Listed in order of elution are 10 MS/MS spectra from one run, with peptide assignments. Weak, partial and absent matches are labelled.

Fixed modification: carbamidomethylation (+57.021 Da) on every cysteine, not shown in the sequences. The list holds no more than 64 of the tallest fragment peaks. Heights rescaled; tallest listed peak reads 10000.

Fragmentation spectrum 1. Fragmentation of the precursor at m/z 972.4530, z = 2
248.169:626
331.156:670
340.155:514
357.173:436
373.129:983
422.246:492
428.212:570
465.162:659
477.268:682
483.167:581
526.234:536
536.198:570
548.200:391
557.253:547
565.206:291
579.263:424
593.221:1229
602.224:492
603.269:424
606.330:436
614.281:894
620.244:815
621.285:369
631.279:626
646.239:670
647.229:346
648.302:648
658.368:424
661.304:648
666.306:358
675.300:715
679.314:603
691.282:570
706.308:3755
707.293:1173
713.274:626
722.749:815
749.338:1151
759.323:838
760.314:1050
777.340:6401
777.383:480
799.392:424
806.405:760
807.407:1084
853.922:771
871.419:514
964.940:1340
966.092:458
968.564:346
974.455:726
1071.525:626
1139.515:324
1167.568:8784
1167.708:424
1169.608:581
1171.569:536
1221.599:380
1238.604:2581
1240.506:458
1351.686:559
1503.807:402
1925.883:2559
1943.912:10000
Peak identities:
428.212  internal-DQLA
465.162  b4
477.268  y4
536.198  internal-YEDQ
593.221  b5
706.308  b6
760.314  b7-17
777.340  b7
806.405  y7
1167.568  y10
1238.604  y11
1351.686  y12
1943.912  prec
Candidate sequences:
* GYEDQLAPTYSNQTQTK (confidence 0.90)
Modified residues: none; Precursor error: +0.3 ppm; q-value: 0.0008; Organism: Flavobacterium johnsoniae

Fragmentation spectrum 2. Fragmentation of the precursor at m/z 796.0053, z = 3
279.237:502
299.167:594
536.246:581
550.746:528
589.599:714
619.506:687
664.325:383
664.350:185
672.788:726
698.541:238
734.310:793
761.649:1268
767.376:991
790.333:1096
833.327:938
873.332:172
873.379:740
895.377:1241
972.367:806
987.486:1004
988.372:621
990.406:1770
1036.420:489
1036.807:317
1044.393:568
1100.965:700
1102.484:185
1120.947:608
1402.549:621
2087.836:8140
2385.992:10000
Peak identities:
299.167  b3
536.246  y4
550.746  y9^2
664.325  y5
672.788  y11^2
734.310  y18^3
790.333  prec-17^3
895.377  b8
990.406  b17^2
1100.965  y18^2
2087.836  y17
2385.992  prec
Candidate sequences:
* NAIPHCDSFEDN[Deamidated]GYTKEEMK (confidence 0.80)

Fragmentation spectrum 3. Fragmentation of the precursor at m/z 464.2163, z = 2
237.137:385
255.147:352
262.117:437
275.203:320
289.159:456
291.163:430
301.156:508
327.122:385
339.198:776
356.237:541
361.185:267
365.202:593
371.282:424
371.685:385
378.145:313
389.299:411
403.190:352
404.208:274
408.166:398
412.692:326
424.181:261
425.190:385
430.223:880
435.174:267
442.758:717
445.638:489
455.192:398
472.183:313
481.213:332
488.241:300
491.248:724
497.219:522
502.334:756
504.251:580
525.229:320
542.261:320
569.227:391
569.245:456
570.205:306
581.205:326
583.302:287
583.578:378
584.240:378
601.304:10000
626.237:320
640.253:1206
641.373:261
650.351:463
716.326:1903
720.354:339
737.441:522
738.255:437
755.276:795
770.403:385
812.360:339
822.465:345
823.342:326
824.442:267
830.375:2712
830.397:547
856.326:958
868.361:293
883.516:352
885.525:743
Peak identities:
289.159  y3
301.156  y6^2
424.181  b4
504.251  y5
525.229  b5
601.304  y6
716.326  y7
812.360  y8-18
830.375  y8
Candidate sequences:
* PNDPTNGGR (confidence 0.99)
Modified residues: none; Precursor error: -2.8 ppm; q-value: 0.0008

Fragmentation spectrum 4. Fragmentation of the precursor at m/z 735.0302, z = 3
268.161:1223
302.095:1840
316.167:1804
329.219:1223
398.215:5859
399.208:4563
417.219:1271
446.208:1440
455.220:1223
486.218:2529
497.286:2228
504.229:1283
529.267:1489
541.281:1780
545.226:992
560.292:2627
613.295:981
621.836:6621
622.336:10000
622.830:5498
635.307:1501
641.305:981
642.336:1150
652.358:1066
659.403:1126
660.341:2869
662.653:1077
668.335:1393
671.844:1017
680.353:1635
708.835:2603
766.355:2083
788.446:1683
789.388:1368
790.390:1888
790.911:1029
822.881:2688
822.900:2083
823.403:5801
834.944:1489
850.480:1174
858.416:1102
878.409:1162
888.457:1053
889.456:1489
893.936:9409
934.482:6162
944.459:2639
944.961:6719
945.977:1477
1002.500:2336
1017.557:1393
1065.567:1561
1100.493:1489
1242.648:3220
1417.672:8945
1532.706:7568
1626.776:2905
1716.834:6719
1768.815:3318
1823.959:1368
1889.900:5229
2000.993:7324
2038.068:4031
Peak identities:
316.167  b3
398.215  y3
399.208  b4-18
417.219  b4
497.286  y4
541.281  b6-18
660.341  y5
708.835  y12^2
766.355  y13^2
789.388  y6
822.900  y14^2
858.416  y15^2
888.457  y7
893.936  y16^2
944.459  y17^2
1002.500  y8
1100.493  y9-17
1626.776  y14-18
2000.993  y18
Candidate sequences:
* AMITAALN[Deamidated]GELDNVEYVNHK (confidence 0.98)
Modified residues: deamidation on N8; Precursor error: +2.8 ppm; Organism: Flavobacterium johnsoniae

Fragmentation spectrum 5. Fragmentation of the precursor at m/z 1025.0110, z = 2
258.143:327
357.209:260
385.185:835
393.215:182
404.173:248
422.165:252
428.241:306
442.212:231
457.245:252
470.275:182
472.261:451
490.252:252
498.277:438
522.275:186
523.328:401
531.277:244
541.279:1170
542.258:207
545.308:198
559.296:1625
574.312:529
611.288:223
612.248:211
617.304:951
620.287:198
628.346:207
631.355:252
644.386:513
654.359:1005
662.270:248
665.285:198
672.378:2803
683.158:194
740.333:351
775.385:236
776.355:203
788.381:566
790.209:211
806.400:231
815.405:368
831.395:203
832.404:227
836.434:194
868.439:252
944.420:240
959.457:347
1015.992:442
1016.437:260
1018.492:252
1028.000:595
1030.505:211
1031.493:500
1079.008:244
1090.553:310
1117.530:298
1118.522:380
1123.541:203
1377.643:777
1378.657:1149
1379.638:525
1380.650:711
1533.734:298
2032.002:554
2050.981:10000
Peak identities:
258.143  internal-SLG
385.185  b4-18
498.277  b5-18
617.304  y5
644.386  a7
654.359  b7-18
672.378  b7
815.405  y15-17^2
831.395  y7
959.457  y8
1015.992  prec-18^2
1030.505  y9
1090.553  b11
1117.530  y10
1377.643  y12
1378.657  y12 M+1
1533.734  y14
Candidate sequences:
* AMISLGVPYSAQDVENAQR (confidence 0.90)
Modified residues: none; Precursor error: +3.8 ppm; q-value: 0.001; Organism: Flavobacterium johnsoniae

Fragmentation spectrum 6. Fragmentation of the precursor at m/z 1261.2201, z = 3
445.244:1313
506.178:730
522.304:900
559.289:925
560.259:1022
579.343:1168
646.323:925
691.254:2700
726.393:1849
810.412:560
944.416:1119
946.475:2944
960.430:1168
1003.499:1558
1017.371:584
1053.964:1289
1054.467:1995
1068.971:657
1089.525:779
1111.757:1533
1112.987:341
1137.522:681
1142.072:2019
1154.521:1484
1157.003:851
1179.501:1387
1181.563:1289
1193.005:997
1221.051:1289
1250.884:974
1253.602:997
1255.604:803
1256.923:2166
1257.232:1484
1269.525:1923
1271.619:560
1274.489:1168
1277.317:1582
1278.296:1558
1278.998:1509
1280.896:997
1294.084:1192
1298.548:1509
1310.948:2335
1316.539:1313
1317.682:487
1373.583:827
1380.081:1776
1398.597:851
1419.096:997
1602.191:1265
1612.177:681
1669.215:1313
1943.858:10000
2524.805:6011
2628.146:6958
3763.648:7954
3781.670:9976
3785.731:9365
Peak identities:
445.244  b4
522.304  y4
559.289  b5
646.323  b6
726.393  y6
946.475  y8
1003.499  y9
1053.964  y20^2
1054.467  y20^2 M+1
1154.521  b10
1253.602  y11
1612.177  y29^2
1669.215  y30^2
1943.858  y19
2628.146  y24
Candidate sequences:
* VMTINSTYDQ[Deamidated]PFNYYGGSGTDDTSYGGYFGYALR (confidence 0.60)
* VMTINSTYDQPFNYYGGSGTDDTSYGGYFGYALR isolated at M+1 (confidence 0.20)
* VMTINSTYDQPFN[Deamidated]YYGGSGTDDTSYGGYFGYALR (confidence 0.05)
Organism: Flavobacterium johnsoniae

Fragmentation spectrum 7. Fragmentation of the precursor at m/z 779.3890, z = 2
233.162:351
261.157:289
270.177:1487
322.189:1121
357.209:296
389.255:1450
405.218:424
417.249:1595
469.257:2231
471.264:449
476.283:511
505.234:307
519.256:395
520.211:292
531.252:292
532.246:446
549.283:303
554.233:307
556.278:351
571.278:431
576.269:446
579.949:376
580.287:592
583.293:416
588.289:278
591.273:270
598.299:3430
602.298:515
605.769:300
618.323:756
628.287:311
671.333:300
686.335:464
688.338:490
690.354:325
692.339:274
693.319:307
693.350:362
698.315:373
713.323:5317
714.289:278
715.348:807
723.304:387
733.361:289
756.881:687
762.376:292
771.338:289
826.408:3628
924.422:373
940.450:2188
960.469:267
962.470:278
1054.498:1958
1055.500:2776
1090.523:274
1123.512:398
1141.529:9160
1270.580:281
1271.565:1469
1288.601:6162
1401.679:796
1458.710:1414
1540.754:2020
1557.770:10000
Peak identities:
270.177  b3
322.189  y2
389.255  a4
417.249  b4
469.257  y3
571.278  y9^2
580.287  y4-18
598.299  y4
618.323  b6
692.339  y11-18^2
713.323  y5
715.348  b7-17
826.408  y6
940.450  y7
960.469  b9
1054.498  y8
1123.512  y9-18
1141.529  y9
1270.580  y10-18
1271.565  y10-17
1288.601  y10
1401.679  y11
1458.710  y12
1557.770  prec
Candidate sequences:
* VGIFSNNLDEFFR (confidence 0.99)
Modified residues: none; Precursor error: +0.7 ppm; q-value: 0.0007; Organism: Flavobacterium johnsoniae

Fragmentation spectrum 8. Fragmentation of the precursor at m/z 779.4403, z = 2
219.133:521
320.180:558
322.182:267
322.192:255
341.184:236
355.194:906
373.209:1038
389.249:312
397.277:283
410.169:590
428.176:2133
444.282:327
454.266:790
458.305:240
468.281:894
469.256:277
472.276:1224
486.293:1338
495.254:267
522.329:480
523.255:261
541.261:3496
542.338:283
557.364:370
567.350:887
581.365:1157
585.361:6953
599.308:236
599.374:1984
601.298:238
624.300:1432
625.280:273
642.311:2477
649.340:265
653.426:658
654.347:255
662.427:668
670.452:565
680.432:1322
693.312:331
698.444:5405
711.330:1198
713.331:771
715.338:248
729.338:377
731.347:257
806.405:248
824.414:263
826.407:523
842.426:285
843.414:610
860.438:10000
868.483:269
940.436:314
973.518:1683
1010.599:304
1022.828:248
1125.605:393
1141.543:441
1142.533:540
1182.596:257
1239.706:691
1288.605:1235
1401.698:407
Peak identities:
219.133  y2
320.180  y3
373.209  internal-TSAL
428.176  internal-PNTD
444.282  a5
454.266  b5-18
472.276  b5
541.261  internal-PNTDI
557.364  a6
567.350  b6-18
585.361  b6
642.311  internal-PNTDIT
649.340  y6
670.452  a7
680.432  b7-18
698.444  b7
842.426  y8-18
843.414  y8-17
860.438  y8
973.518  y9
1010.599  b10
1125.605  b11
Candidate sequences:
* LVTSALIPNTDITSL (confidence 0.99)
Modified residues: none; Precursor error: -0.1 ppm; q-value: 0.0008; Organism: Flavobacterium johnsoniae

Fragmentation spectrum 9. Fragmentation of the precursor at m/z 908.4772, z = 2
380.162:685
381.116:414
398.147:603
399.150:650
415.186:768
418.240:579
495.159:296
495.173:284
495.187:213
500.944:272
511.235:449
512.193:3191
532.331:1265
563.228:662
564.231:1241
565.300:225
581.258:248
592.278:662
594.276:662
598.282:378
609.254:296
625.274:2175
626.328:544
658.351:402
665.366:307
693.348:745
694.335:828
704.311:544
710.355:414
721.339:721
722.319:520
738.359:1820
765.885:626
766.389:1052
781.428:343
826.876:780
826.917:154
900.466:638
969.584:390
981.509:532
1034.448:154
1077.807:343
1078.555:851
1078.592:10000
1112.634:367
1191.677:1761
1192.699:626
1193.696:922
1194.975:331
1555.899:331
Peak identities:
381.116  b3-17
398.147  b3
418.240  y4
495.159  b4-17
512.193  b4
625.274  b5
721.339  b6-17
738.359  b6
781.428  y7
1078.592  y10
1191.677  y11
Candidate sequences:
* D[Dehydrated]NWNILPSLSYIGVSR (confidence 0.40)

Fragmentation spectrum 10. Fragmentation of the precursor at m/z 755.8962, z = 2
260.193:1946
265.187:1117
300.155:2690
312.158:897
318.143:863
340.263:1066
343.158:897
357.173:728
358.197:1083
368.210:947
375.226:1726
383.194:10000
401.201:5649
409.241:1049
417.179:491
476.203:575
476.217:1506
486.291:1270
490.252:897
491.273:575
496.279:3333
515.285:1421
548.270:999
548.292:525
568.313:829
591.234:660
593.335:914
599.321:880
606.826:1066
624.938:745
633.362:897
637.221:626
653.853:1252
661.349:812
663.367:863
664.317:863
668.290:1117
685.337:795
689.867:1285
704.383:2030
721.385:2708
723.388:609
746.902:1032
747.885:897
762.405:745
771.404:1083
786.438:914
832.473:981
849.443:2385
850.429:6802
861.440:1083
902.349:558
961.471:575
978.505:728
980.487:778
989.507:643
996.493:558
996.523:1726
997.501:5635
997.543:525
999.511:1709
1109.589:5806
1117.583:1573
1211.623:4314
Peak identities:
260.193  y2
300.155  b3
358.197  y3-17
375.226  y3
383.194  b4-18
401.201  b4
490.252  y8-18^2
496.279  b5-18
593.335  y5
633.362  a6
653.853  y11-18^2
661.349  b6
689.867  y12-17^2
721.385  y6
746.902  prec-18^2
850.429  y7
980.487  y8-17
989.507  b9
997.501  y8
1211.623  y10
Candidate sequences:
* DALTLFQ[Deamidated]QAFDLK (confidence 0.85)
* DALTLFQQAFDLK isolated at M+1 (confidence 0.05)
Modified residues: deamidation on Q7; Precursor error: +4.2 ppm; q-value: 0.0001

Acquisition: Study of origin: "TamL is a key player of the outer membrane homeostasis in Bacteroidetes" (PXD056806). Origin (species): Flavobacterium johnsoniae. Experimental condition: medium: CYE medium. The protease here was trypsin. MS instrument: timsTOF Pro.